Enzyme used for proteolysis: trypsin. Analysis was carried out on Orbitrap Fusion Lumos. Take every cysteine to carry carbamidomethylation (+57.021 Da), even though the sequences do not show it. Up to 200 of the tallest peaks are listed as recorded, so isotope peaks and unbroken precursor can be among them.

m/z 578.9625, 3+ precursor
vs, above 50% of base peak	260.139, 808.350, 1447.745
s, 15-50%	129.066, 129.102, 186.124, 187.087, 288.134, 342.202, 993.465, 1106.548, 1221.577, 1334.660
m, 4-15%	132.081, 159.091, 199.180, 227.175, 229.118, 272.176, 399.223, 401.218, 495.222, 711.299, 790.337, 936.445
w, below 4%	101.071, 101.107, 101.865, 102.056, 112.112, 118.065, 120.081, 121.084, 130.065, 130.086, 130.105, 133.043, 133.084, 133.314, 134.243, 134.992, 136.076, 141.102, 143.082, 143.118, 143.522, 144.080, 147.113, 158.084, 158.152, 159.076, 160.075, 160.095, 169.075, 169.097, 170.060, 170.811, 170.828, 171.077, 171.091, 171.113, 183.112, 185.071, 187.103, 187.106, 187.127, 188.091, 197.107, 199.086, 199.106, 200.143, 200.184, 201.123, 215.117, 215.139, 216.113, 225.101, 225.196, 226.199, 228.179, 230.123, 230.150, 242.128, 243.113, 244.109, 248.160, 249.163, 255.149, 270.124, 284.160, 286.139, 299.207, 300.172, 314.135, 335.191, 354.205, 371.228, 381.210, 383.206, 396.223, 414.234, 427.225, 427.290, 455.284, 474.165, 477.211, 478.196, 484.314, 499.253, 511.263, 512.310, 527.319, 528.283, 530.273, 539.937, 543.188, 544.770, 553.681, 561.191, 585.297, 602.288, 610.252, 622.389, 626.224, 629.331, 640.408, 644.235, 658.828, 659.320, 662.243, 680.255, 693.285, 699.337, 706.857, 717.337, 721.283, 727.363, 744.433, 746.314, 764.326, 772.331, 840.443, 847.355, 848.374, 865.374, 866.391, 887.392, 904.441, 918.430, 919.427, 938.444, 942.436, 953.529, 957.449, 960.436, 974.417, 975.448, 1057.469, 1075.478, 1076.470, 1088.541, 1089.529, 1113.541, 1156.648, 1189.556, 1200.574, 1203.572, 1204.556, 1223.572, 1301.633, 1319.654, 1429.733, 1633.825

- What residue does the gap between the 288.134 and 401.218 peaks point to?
  The interval measures 113.084 and matches leucine or isoleucine (L/I), residue mass 113.084.

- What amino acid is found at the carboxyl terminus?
  Lysine [K].

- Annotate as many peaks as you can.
  147.113: y1
248.160: y2
335.191: y3
495.222: y4
610.252: y5
711.299: y6
808.350: y7
936.445: y8
993.465: y9
1106.548: y10
1221.577: y11
1334.660: y12
1447.745: y13
1633.825: y14
288.134: b2
401.218: b3
629.331: b5
129.102: y1-H2O
130.086: y1-NH3
230.150: y2-H2O
477.211: y4-H2O
478.196: y4-NH3
693.285: y6-H2O
790.337: y7-H2O
918.430: y8-H2O
975.448: y9-H2O
1088.541: y10-H2O
1089.529: y10-NH3
544.770: y10-H2O++
1203.572: y11-H2O
1204.556: y11-NH3
602.288: y11-H2O++
658.828: y12-H2O++
659.320: y12-NH3++
1429.733: y13-H2O
270.124: b2-H2O
383.206: b3-H2O
260.139: a2
143.118: int LG-CO
171.113: int LG
186.124: int GK
199.106: int PT
199.180: int LI-CO
201.123: int ID-CO
227.175: int LI
229.118: int ID
272.176: int WL-CO
286.139: int DLG
299.207: int LGK
300.172: int WL
314.135: int PTD
342.202: int LID
399.223: int IDLG
414.234: int DLGK
455.284: int LIDL
474.165: int PTDC
528.283: int WLID
662.243: int PTDCST
101.107: immonium K
133.043: immonium C(cam)
130.105: y1-H2O isotope
200.184: int LI-CO isotope
228.179: int LI isotope
230.123: int ID isotope
249.163: y2 isotope
919.427: y8-H2O isotope

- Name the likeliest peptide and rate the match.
  TWLIDLGKPTDCSTK
Conf.: 99%

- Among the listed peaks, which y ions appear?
  y1, y2, y3, y4, y5, y6, y7, y8, y9, y10, y11, y12, y13 and y14.

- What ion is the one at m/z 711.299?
  m/z 711.299 represents y6, namely the last 6 residues (TDCSTK), charge 1+.